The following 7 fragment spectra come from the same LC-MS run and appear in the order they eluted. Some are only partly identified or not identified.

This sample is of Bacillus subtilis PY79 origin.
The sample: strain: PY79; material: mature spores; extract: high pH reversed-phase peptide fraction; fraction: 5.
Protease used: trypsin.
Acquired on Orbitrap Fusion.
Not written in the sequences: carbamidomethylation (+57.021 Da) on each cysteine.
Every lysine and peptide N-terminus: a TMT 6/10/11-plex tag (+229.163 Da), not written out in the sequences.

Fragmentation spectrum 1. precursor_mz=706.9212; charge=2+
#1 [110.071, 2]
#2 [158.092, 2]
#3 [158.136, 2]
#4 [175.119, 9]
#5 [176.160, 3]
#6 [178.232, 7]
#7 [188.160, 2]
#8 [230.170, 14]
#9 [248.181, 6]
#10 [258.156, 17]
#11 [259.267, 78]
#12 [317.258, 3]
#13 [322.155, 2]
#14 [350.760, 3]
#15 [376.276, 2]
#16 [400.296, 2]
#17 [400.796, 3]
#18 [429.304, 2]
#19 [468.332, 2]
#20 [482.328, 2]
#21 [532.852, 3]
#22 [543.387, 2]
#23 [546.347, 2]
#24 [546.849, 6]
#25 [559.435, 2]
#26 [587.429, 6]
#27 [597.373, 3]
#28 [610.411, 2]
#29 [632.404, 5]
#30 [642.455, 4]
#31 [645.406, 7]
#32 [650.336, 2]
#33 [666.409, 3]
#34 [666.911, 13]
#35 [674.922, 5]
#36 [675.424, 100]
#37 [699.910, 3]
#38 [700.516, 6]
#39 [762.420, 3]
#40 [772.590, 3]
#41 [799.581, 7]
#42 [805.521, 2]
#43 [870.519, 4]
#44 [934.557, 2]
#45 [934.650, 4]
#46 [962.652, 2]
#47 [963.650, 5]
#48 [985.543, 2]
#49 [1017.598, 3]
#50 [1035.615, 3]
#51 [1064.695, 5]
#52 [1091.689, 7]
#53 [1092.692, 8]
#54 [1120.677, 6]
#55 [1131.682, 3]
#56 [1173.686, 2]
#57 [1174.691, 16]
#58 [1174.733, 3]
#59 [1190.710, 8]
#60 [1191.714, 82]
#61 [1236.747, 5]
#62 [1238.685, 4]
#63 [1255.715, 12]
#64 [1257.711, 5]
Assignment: KLVYEM[Oxidation]R
ID confidence: probable, 90%
Other candidates: none found
Residues the ladder does not order: none
Matched peaks: 258.16 is y_2-CH4SO | 230.17 is cleaved tag | 175.12 is y_1 | 1092.69 is b_5 13C | 799.58 is b_3 | 1091.69 is b_5 | 587.43 is b_1 | 700.52 is b_2 | 674.92 is p-CH4SO++ | 934.65 is a_4 | 762.42 is y_6-CH4SO | 1174.73 is b_6-CH4SO | 322.16 is y_2 | 559.44 is a_1 | 158.09 is y_1-NH3 | 546.35 is b_5++ | 962.65 is b_4

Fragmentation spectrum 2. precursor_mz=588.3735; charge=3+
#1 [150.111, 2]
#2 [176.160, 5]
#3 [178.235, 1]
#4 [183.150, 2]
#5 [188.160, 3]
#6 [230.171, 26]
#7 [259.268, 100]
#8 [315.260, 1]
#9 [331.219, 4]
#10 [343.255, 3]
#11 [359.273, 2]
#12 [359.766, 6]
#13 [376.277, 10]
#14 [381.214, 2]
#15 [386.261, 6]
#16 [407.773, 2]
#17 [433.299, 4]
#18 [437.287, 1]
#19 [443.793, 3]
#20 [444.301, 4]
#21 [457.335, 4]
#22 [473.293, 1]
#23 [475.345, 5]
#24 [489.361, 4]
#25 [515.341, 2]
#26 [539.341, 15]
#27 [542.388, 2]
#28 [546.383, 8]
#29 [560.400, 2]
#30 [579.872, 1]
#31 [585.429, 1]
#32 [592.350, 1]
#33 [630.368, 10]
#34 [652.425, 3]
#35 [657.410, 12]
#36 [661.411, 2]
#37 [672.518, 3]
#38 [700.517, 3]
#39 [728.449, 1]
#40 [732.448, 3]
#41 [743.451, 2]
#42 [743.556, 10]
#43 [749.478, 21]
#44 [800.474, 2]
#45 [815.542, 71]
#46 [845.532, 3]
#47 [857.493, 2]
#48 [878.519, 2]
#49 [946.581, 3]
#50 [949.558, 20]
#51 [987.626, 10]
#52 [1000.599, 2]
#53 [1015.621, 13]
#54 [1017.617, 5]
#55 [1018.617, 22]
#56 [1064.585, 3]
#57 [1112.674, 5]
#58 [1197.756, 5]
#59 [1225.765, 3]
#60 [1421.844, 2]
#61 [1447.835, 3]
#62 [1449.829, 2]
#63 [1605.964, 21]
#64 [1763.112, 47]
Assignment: LKNAEPIYK
ID confidence: confident, 99%
Other candidates: none found
Residues the ladder does not order: none
Matched peaks: 1763.11 is p | 230.17 is cleaved tag | 749.48 is y_4 | 949.56 is y_6 | 539.34 is y_2 | 376.28 is y_1 | 652.43 is y_3 | 700.52 is b_2 | 672.52 is a_2 | 343.26 is b_1 | 732.45 is y_4-NH3 | 878.52 is y_5 | 315.26 is a_1
Looks chimeric with: TLADLGK (2+, m/z 588.37): 433.30 is y_2 | 444.30 is b_2 | 515.34 is b_3 | 546.38 is y_3 | 630.37 is b_4 | 661.41 is y_4 | 743.45 is b_5 | 800.47 is b_6 | 845.53 is y_6

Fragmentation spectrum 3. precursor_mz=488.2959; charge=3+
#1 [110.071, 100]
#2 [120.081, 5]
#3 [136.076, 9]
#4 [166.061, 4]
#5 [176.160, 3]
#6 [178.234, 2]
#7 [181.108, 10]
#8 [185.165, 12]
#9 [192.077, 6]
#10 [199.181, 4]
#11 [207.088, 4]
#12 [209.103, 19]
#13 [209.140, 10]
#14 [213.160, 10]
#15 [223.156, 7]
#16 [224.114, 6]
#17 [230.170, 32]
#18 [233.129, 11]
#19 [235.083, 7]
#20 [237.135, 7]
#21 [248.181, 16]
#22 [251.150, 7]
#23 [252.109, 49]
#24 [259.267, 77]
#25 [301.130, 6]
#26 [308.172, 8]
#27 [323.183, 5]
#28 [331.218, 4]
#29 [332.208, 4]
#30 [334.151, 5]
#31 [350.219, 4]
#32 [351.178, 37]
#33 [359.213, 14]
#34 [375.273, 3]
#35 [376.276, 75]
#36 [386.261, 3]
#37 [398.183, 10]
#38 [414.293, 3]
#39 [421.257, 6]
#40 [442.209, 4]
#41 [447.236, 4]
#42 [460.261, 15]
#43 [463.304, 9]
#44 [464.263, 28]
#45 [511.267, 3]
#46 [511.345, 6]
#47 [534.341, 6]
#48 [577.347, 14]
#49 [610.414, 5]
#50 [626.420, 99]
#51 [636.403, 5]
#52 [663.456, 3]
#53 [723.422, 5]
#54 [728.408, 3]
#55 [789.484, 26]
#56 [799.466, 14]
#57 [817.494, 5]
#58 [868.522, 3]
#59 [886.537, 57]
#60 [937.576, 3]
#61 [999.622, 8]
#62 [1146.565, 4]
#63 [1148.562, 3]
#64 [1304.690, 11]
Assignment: AAELGGIVM[Oxidation]K
ID confidence: possible, 45%
Other candidates: none found
Matched peaks: 376.28 is y_1 | 230.17 is cleaved tag | 728.41 is b_6

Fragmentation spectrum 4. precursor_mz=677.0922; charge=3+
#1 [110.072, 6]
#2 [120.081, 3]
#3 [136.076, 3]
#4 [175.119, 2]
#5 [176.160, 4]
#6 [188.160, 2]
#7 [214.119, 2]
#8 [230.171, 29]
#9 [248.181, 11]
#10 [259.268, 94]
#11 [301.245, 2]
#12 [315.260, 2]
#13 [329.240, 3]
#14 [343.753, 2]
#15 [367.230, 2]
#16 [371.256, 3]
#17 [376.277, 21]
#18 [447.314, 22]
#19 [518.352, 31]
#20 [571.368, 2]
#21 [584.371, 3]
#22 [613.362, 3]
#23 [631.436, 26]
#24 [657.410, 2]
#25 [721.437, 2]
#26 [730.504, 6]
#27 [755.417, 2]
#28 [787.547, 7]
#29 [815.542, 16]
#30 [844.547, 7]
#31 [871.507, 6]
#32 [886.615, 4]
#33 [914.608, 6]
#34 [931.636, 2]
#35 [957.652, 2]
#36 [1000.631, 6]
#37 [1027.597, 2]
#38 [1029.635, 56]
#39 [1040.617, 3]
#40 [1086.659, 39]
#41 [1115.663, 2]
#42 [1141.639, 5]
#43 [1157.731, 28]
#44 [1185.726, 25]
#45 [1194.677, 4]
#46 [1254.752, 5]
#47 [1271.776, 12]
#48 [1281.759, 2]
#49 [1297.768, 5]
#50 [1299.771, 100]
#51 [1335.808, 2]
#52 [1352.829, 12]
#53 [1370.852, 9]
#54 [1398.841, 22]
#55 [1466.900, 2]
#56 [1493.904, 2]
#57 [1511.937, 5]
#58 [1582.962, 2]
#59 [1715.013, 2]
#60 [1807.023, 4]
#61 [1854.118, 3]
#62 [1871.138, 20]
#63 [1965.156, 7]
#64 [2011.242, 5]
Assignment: VKEVDGVNVLAAK
ID confidence: confident, 99%
Other candidates: none found
Residues the ladder does not order: none
Matched peaks: 1299.77 is b_8 | 1029.64 is b_5 | 1086.66 is b_6 | 518.35 is y_3 | 230.17 is cleaved tag | 1157.73 is a_7 | 631.44 is y_4 | 1185.73 is b_7 | 447.31 is y_2 | 1398.84 is b_9 | 376.28 is y_1 | 815.54 is b_3 | 1271.78 is a_8 | 1370.85 is a_9 | 844.55 is y_6 | 787.55 is a_3 | 1000.63 is y_8 | 914.61 is b_4 | 730.50 is y_5 | 1511.94 is b_10 | 886.62 is a_4 | 329.24 is b_1 | 1281.76 is b_8-H2O | 301.25 is a_1 | 214.12 is int VN | 1582.96 is b_11 | 343.75 is b_2++ | 1493.90 is b_10-H2O | 1115.66 is y_9

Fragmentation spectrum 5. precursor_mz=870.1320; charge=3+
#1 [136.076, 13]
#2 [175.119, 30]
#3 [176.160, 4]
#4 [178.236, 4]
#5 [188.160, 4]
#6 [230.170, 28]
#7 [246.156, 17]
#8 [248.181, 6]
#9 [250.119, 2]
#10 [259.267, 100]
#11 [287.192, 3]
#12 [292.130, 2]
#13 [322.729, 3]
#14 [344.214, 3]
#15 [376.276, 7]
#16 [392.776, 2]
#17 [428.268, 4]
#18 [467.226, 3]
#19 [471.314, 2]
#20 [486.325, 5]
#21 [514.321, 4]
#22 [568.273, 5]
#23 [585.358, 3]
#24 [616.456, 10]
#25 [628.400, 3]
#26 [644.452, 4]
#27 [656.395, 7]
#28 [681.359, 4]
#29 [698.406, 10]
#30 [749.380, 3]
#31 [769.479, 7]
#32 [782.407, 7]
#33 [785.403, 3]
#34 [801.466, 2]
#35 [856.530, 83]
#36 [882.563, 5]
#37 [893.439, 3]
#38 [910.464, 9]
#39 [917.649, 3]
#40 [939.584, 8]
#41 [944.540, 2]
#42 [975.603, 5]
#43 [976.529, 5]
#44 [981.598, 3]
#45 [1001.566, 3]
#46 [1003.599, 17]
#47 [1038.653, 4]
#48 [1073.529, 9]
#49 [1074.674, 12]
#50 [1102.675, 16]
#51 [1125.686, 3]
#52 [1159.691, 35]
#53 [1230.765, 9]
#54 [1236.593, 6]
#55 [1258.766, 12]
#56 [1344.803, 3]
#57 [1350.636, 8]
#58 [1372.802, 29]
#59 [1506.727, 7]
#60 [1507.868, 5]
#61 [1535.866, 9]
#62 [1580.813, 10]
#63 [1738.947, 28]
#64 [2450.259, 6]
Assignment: GKPDFVGVNYYQTITYER
ID confidence: confident, 99%
Other candidates: none found
Residues the ladder does not order: P3-D4, Y16-E17
Matched peaks: 856.53 is b_4 | 1159.69 is b_7 | 175.12 is y_1 | 1372.80 is b_9 | 230.17 is cleaved tag | 1003.60 is b_5 | 1102.68 is b_6 | 136.08 is imm. Y | 1074.67 is a_6 | 1258.77 is b_8 | 616.46 is a_2 | 1073.53 is y_8 | 1230.77 is a_8 | 1535.87 is b_10 | 910.46 is y_7 | 1350.64 is y_10 | 782.41 is y_6 | 1506.73 is y_12 | 1236.59 is y_9 | 975.60 is a_5 | 568.27 is y_4 | 1507.87 is a_10 | 644.45 is b_2 | 681.36 is y_5 | 1344.80 is a_9 | 893.44 is y_7-NH3 | 322.73 is b_2++ | 287.19 is b_1 | 467.23 is y_3 | 292.13 is int YQ

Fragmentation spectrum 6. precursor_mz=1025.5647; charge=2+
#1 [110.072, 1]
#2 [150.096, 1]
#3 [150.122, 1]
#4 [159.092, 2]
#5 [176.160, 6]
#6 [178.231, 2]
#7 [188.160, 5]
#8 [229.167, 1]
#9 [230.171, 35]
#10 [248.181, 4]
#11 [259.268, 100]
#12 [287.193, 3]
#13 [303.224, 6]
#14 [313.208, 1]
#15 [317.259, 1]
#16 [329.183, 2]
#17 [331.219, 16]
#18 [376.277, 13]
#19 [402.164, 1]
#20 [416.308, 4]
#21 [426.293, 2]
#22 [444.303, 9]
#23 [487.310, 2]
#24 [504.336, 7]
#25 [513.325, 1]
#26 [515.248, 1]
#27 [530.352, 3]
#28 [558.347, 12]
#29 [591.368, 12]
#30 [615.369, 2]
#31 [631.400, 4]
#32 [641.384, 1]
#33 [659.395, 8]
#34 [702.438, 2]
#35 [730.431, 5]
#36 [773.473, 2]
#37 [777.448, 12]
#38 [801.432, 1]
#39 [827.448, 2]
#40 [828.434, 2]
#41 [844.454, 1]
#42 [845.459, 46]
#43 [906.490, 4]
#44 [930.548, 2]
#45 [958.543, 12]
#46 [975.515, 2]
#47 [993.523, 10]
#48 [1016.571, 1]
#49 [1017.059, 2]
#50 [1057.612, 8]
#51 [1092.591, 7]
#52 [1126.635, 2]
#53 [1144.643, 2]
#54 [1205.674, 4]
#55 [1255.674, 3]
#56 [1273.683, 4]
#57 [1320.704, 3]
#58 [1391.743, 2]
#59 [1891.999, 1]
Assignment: TLNTADIVSEWSQK
ID confidence: confident, 99%
Other candidates: none found
Residues the ladder does not order: none
Matched peaks: 845.46 is b_6 | 230.17 is cleaved tag | 331.22 is b_1 | 376.28 is y_1 | 958.54 is b_7 | 558.35 is b_3 | 591.37 is y_3 | 777.45 is y_4 | 993.52 is y_6 | 444.30 is b_2 | 1057.61 is b_8 | 659.40 is b_4 | 504.34 is y_2 | 1092.59 is y_7 | 303.22 is a_1 | 730.43 is b_5 | 631.40 is a_4 | 1205.67 is y_8 | 416.31 is a_2 | 906.49 is y_5 | 1273.68 is b_10 | 530.35 is a_3 | 1255.67 is b_10-H2O | 1320.70 is y_9 | 1126.64 is b_9-H2O | 930.55 is a_7 | 159.09 is imm. W | 1144.64 is b_9 | 828.43 is b_6-NH3 | 702.44 is a_5 | 487.31 is y_2-NH3 | 827.45 is b_6-H2O | 1017.06 is p-NH3++ | 975.52 is y_6-H2O | 329.18 is int LNT | 426.29 is b_2-H2O | 1391.74 is y_10 | 402.16 is int NTAD | 641.38 is b_4-H2O | 1016.57 is p-H2O++

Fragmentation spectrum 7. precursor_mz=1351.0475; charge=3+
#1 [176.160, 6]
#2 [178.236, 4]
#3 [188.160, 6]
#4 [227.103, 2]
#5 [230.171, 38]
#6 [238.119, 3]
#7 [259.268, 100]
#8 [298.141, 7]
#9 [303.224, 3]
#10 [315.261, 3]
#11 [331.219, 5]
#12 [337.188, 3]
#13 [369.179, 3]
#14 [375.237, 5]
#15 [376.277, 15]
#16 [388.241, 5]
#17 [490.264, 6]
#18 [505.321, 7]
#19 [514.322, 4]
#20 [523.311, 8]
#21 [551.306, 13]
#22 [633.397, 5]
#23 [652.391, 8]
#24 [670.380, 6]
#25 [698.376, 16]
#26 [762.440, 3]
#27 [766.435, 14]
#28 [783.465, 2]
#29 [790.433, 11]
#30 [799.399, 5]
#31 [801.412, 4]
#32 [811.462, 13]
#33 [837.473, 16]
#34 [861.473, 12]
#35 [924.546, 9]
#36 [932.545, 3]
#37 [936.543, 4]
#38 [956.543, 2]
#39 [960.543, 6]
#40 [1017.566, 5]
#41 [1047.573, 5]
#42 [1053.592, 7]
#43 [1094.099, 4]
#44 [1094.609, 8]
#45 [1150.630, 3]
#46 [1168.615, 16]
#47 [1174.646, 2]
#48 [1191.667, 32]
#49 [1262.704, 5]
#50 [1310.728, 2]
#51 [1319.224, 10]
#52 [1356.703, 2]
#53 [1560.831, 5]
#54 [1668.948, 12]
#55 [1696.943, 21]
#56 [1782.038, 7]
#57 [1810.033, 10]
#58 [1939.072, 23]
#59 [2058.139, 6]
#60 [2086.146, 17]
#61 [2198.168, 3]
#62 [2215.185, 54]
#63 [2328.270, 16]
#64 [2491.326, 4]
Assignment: TGYFLLEDGNKIEFELYPEAAPGTVANFEK via the M+1 peak
ID confidence: probable, 90%
Other candidates: none found
Residues the ladder does not order: G9-K11, P18-A20, G23-T24
Matched peaks: 2215.19 is b_15 | 230.17 is cleaved tag | 1191.67 is y_9 | 1939.07 is b_13 | 1696.94 is b_11 | 2086.15 is b_14 | 698.38 is b_4 | 837.47 is y_5 | 1168.62 is b_8 | 2328.27 is b_16 | 376.28 is y_1 | 766.44 is y_4 | 551.31 is b_3 | 811.46 is b_5 | 1668.95 is a_11 | 1810.03 is b_12 | 924.55 is b_6 | 523.31 is a_3 | 652.39 is y_3 | 1094.61 is y_8 | 1782.04 is a_12 | 298.14 is int PEA | 505.32 is y_2 | 1053.59 is b_7 | 670.38 is a_4 | 2058.14 is a_14 | 388.24 is b_2 | 331.22 is b_1 | 1262.70 is y_10 | 2491.33 is b_17 | 936.54 is y_6 | 2198.17 is b_15-NH3 | 369.18 is int PEAA | 303.22 is a_1 | 227.10 is int PE | 783.47 is a_5 | 1174.65 is y_9-NH3